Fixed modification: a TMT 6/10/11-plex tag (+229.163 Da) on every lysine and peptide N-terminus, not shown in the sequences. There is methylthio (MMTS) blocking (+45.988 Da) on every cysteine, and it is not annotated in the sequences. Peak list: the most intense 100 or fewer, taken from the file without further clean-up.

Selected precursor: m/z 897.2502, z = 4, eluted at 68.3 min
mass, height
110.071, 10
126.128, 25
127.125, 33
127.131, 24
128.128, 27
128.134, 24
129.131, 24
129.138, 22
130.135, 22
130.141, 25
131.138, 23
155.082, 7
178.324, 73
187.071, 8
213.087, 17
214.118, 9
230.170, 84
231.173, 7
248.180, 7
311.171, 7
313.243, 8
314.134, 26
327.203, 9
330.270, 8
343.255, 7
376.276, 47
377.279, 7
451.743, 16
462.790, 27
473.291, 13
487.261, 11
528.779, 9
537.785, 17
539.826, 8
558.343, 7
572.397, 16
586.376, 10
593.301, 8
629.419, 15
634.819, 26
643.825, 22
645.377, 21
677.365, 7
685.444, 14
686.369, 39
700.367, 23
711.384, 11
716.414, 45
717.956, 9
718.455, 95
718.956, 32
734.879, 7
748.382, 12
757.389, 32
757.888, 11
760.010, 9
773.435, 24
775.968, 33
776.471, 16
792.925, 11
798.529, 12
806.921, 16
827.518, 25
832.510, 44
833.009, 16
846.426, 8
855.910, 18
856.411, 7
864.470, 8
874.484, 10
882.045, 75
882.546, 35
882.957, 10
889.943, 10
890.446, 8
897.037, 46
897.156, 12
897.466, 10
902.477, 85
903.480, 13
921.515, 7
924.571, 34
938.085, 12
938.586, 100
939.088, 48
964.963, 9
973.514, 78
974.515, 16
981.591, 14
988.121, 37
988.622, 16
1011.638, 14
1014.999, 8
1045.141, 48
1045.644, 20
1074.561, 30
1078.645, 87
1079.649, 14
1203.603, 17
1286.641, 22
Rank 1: LTNSAGEATET(ph)LNVIVLDKPGPPTGPVK
Assignment confidence: firm
Lower-ranked matches: -
Modified residues: phosphorylation on T11
Chemical formula: C148[13C]12H269N35[15N]3O51P
Error: +1.2 ppm
Share of listed intensity explained: 72%
Backbone bonds with an ion: 23 of 27
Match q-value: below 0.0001
Protein: Titin (Ttn, A2ASS6)
Location: 24011-24038
Order not shown by the fragments: T2-N3, T11-L12, P23-T24, P26-V27
Explained peaks:
reporter 126.128
reporter 127.125
reporter 127.131
reporter 128.128
reporter 128.134
reporter 129.131
reporter 129.138
reporter 130.135
reporter 130.141
reporter 131.138
internal PG 155.082
internal GE 187.071
internal NV 214.118
intact tag 230.170
intact tag 13C 231.173
internal LNV 327.203
b1 343.255
y1 376.276
y1 13C 377.279
y7^2 462.790
internal DK 473.291
y9^2 539.826
b3 558.343
y3 572.397
internal LDK 586.376
y4 629.419
b4 645.377
internal VLDK 685.444
b5 716.414
y10^2 718.455
y10^2 13C 718.956
b6 773.435
y11^2 775.968
y11^2 13C 776.471
y6 827.518
y12^2 832.510
y12^2 13C 833.009
a7 874.484
y13^2 882.045
y13^2 13C 882.546
b7 902.477
b7 13C 903.480
y7 924.571
y14^2 938.586
y14^2 13C 939.088
b8 973.514
b8 13C 974.515
y8 981.591
y15^2 988.121
y15^2 13C 988.622
y16^2 1045.141
y16^2 13C 1045.644
b9 1074.561
y9 1078.645
y9 13C 1079.649
b10 1203.603
b11-H3PO4 1286.641

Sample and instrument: Sample source (organism): Mus musculus. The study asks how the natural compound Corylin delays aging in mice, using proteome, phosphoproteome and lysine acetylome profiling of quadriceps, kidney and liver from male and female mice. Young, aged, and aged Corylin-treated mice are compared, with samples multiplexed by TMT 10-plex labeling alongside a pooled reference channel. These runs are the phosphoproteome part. Sample details: strain: C57BL/6J; material: quadriceps muscle; extract: TiO2 phosphopeptide enrichment (acetyl-lysine flow-through); sex: male; mixed groups: young, aged, aged + Corylin, pooled reference. The proteins were cleaved with trypsin. The instrument in this experiment was Orbitrap Fusion Lumos.